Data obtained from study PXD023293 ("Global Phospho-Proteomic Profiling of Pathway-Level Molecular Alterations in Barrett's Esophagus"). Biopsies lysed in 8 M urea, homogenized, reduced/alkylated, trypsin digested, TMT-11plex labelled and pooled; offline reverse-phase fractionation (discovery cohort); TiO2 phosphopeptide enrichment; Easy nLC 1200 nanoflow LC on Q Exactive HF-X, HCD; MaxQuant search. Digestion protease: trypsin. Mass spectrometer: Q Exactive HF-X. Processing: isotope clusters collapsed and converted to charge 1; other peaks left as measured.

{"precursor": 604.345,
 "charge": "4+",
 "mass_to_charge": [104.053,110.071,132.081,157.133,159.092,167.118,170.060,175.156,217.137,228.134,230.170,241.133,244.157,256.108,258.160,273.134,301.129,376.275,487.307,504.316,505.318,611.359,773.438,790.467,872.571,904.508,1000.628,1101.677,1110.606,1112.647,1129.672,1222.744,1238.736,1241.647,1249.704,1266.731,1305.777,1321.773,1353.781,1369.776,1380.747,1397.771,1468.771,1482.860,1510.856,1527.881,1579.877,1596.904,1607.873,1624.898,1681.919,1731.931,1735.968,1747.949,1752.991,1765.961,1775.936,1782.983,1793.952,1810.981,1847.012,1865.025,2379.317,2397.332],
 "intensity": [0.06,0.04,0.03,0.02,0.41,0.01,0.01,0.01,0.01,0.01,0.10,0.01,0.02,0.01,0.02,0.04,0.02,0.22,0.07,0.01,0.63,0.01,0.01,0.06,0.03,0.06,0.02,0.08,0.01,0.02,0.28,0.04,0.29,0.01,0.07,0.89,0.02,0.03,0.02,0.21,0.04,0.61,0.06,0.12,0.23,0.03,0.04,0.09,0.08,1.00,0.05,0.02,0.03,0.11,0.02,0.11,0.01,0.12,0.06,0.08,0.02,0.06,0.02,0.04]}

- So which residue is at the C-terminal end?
  Lysine, K.

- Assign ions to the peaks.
  immonium M = 104.05 | immonium H = 110.07 | immonium W = 159.09 | internal-IN = 228.13 | cleaved tag = 230.17 | y2-H2O 2+ = 244.16 | internal-NW-CO = 273.13 | internal-NW = 301.13 | y1 = 376.28 | y2-H2O = 487.31 | y2 = 505.32 | y4-NH3 = 773.44 | y4 = 790.47 | b3 = 872.57 | y5 = 904.51 | b4 = 1000.63 | a5 = 1101.68 | b5-NH3 = 1112.65 | b5 = 1129.67 | a6 = 1238.74 | b6-NH3 = 1249.70 | b6 = 1266.73 | a7 = 1369.78 | b7-NH3 = 1380.75 | b7 = 1397.77 | a8 = 1482.86 | b8 = 1510.86 | a9 = 1596.90 | b9-NH3 = 1607.87 | b9 = 1624.90 | a10 = 1782.98 | b10-NH3 = 1793.95 | b10 = 1810.98

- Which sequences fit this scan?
  - (+229.16)-RK(+229.16)EQEHMINWVEK(+229.16) | 0.99